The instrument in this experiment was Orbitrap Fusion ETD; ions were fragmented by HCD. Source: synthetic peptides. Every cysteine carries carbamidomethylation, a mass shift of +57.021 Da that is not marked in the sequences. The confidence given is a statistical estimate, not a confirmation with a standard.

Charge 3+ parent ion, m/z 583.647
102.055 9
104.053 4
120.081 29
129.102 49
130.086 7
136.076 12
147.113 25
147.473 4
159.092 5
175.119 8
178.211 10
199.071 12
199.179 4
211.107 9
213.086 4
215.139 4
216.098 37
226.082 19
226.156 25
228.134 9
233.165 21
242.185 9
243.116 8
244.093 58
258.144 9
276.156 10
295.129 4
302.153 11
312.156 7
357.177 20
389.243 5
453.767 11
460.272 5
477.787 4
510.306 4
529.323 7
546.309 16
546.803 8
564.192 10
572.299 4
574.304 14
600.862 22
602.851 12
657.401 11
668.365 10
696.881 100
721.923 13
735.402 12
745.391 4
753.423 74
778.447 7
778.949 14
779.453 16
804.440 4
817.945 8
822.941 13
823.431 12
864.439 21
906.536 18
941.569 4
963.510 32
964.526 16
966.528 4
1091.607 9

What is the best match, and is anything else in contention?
{"NEIGMLKVEFQALEK": 0.99}

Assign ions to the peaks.
imm E = 102.06; imm M = 104.05; imm F = 120.08; y1-H2O = 129.10; y1-NH3 = 130.09; y1 = 147.11; a2 = 216.10; b2-H2O = 226.08; int(LK) = 242.19; b2 = 244.09; y2-H2O = 258.14; y2 = 276.16; int(IGM) = 302.15; b3 = 357.18; y3 = 389.24; y4 = 460.27; y9(2+) = 546.31; y9(2+) iso1 = 546.80; b10-H2O(2+) = 572.30; y10(2+) = 602.85; y11(2+) = 668.37; y12(2+) = 696.88; y6 = 735.40; y13(2+) = 753.42; y14(2+) = 817.95; y7 = 864.44; y8 = 963.51; y8 iso1 = 964.53; y9 = 1091.61